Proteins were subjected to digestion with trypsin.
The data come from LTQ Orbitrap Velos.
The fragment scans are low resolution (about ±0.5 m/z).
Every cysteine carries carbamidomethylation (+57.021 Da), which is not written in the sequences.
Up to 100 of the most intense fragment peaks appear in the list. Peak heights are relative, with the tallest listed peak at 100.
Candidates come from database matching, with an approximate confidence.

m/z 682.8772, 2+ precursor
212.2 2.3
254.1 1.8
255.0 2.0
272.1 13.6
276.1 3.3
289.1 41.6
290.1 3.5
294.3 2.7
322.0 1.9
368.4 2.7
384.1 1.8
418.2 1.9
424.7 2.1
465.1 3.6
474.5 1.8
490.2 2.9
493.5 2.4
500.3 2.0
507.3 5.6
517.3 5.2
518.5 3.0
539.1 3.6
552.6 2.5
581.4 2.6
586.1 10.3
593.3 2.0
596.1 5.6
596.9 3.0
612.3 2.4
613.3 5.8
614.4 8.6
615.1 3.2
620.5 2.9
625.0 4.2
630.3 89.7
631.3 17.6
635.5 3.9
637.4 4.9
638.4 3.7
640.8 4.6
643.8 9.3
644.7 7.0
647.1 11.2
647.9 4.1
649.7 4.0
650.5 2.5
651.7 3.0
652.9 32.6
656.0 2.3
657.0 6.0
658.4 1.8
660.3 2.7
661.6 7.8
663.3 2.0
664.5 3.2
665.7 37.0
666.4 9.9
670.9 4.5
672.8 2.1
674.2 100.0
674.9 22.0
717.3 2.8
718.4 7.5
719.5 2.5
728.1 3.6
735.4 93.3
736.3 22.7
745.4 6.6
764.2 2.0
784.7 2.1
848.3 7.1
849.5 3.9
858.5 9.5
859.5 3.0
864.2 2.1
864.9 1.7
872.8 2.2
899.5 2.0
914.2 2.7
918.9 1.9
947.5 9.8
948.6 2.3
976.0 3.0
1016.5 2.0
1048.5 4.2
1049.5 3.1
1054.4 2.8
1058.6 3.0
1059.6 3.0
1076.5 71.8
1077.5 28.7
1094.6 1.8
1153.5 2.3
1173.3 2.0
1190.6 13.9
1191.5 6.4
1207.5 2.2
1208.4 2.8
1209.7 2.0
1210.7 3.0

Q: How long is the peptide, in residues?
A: The peptide has 12 residues.

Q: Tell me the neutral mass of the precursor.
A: 1363.740 Da = 2 × (m/z − 1.00728).

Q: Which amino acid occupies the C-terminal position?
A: It is arginine (R).

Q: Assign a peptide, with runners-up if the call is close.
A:
1. HGVGRIDIVENR | confident, 99%

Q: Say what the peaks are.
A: precursor-H2O(2+) = 674.2 | b_7 = 735.4 | y_5 = 630.3 | b_10 = 1076.5 | y_2 = 289.1 | b_10 M+1 = 1077.5 | b_7 M+1 = 736.3 | y_5 M+1 = 631.3 | b_11 = 1190.6 | y_2-NH3 = 272.1 | y_10(2+) = 586.1 | b_9 = 947.5 | y_7 = 858.5 | y_11(2+) = 614.4 | b_7-NH3 = 718.4 | b_8 = 848.3 | y_6 = 745.4 | b_11 M+1 = 1191.5 | y_5-NH3 = 613.3 | b_5 = 507.3 | y_4 = 517.3 | a_10 = 1048.5 | b_8 M+1 = 849.5 | b_3-H2O = 276.1 | y_11-NH3 = 1210.7 | y_7 M+1 = 859.5 | b_10-H2O = 1058.6 | b_5-NH3 = 490.2 | b_7-H2O = 717.3 | b_7-NH3 M+1 = 719.5 | y_5-H2O = 612.3 | b_9 M+1 = 948.6 | y_11-H2O = 1209.7 | y_3 = 418.2

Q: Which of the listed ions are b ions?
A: b5, b7, b8, b9, b10 and b11.

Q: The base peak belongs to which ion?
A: The peak at m/z 674.2 is assigned to precursor-H2O(2+), which represents the whole peptide after loss of water.

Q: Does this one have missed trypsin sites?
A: Missed after R5; count 1.

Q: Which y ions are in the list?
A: y2, y3, y4, y5, y6, y7, y10 and y11.